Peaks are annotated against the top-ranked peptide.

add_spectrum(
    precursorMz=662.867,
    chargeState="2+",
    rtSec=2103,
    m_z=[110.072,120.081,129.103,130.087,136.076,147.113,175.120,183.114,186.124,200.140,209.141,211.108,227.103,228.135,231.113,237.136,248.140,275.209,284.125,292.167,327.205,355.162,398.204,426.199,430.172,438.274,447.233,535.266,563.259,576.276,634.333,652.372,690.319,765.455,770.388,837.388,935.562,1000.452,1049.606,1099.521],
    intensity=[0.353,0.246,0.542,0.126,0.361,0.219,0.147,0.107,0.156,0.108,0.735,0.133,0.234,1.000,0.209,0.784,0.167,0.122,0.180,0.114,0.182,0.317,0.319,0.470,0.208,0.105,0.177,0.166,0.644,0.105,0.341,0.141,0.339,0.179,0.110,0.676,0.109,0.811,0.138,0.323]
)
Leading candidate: no peptide assigned

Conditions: The sample was digested using trypsin. Spectra were acquired by HCD fragmentation.